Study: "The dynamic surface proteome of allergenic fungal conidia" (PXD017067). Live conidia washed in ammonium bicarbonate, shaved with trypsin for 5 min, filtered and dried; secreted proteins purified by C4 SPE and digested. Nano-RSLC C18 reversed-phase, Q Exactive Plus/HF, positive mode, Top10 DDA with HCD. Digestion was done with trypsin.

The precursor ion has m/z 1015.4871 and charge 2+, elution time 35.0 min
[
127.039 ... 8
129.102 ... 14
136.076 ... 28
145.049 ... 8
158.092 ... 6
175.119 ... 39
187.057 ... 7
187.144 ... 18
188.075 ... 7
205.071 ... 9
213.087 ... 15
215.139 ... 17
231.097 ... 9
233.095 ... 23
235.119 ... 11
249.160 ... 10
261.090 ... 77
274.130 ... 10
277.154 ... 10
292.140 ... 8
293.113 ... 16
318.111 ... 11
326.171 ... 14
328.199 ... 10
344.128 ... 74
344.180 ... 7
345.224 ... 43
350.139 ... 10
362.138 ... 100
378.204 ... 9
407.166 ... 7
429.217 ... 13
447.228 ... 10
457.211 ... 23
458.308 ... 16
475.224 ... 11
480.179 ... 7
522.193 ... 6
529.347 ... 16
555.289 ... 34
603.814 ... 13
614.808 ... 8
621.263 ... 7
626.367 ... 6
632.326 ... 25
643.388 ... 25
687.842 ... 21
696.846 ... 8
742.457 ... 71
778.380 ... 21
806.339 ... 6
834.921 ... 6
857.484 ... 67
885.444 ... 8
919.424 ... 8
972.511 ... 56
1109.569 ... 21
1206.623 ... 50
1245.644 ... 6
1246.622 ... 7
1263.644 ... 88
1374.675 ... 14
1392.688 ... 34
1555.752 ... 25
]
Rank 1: METLYEGPHDDVNAIGIR (99%)
Formula: C87H136N24O30S
Calculated monoisotopic mass: 2028.9575 Da
Bond coverage: 15 of 17
Residues the ladder does not order: M1-E2, G16-I17
Assignments:
Imm-Y: 136.076
y(1)-NH3+: 158.092
y(1)+: 175.119
int. TL-CO: 187.144
int. ET-H2O: 213.087
int. TL: 215.139
int. ET: 231.097
a(2)+: 233.095
int. PH: 235.119
int. LY-CO: 249.160
b(2)+: 261.090
int. LY: 277.154
int. GPH: 292.140
int. YE: 293.113
int. ETL-H2O: 326.171
y(3)-NH3+: 328.199
b(3)-H2O+: 344.128
int. ETL: 344.180
y(3)+: 345.224
b(3)+: 362.138
int. TLY: 378.204
int. GPHD: 407.166
a(4)+: 447.228
b(4)-H2O+: 457.211
y(4)+: 458.308
b(4)+: 475.224
y(5)+: 529.347
y(10)++: 555.289
y(11)++: 603.814
y(6)-NH3+: 626.367
y(12)++: 632.326
y(6)+: 643.388
y(13)-H2O++: 687.842
y(13)++: 696.846
y(7)+: 742.457
y(14)++: 778.380
b(7)-H2O+: 806.339
y(15)++: 834.921
y(8)+: 857.484
y(16)++: 885.444
b(17)-H2O++: 919.424
y(9)+: 972.511
y(10)+: 1109.569
y(11)+: 1206.623
y(12)-H2O+: 1245.644
y(12)-NH3+: 1246.622
y(12)+: 1263.644
y(13)-H2O+: 1374.675
y(13)+: 1392.688
y(14)+: 1555.752